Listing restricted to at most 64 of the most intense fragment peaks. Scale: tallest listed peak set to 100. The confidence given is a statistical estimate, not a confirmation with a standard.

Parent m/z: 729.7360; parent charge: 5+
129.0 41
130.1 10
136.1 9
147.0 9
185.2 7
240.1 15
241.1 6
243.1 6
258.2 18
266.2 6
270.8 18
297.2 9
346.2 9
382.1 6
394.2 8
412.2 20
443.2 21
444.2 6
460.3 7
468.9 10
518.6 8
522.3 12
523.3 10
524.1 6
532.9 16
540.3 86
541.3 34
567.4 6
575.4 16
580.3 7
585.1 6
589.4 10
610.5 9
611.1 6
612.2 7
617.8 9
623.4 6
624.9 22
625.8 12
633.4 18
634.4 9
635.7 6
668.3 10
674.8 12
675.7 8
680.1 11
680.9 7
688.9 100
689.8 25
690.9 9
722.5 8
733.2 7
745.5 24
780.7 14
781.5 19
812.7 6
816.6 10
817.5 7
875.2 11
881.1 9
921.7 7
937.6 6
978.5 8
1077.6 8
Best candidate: not identified
Precursor neutral mass: 3643.644 Da

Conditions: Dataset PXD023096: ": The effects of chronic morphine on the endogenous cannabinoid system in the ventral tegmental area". Derived from Rattus norvegicus. Experimental condition: strain: Sprague Dawley; material: ventral tegmental area tissue; extract: RIPA lysate, SDS-PAGE in-gel trypsin digest. Instrument | Orbitrap Fusion Lumos. Fragment m/z values are accurate only to about 0.5.